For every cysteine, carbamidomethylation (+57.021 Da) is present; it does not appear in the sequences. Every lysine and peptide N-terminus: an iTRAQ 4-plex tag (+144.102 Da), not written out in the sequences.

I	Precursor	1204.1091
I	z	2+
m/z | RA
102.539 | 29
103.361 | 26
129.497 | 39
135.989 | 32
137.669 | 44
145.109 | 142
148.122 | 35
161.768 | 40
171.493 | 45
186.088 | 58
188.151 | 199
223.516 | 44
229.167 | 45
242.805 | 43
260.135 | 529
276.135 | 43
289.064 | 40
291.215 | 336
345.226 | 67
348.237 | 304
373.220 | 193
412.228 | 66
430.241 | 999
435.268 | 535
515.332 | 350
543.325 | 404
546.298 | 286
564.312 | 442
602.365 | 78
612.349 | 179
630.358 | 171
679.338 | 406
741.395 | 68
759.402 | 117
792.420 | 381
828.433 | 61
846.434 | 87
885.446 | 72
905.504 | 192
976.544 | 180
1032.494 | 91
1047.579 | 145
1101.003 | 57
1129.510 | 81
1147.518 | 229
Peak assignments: 145.11 = whole tag; 186.09 = internal NA; 260.14 = b1; 291.22 = y1; 345.23 = a2; 348.24 = y2; 373.22 = b2; 412.23 = b3-H2O; 430.24 = b3; 435.27 = y3; 515.33 = a4; 543.33 = b4; 546.30 = y4-H2O; 564.31 = y4; 602.37 = a5; 612.35 = b5-H2O; 630.36 = b5; 679.34 = y5; 741.40 = b6-H2O; 759.40 = b6; 792.42 = y6; 846.43 = b7; 885.45 = b8-H2O; 905.50 = y7; 976.54 = y8; 1032.49 = b9; 1047.58 = y9; 1129.51 = b10-H2O; 1147.52 = b10
Peptide call: DLGLSESGEDVNAAILDESGK (prob. 0.99)
PTMs: only the fixed ones | Calculated monoisotopic mass: 2406.2006 Da | Precursor mass error: +1.3 ppm | Matched intensity: 90% | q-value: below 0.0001 | Protein: Protein disulfide-isomerase A4 (Pdia4, P08003) | Taxon: Mus musculus | Measured neutral mass: 2406.204 Da | Residues the ladder does not order: G8-E9, V11-N12

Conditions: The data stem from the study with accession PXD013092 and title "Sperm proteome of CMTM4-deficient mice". Sampled organism(s): Mus musculus. Sample conditions: material: sperm; itraq mix: Cmtm4 knockout and wild type. Peptides were generated by digestion with trypsin. Data acquired on Q Exactive.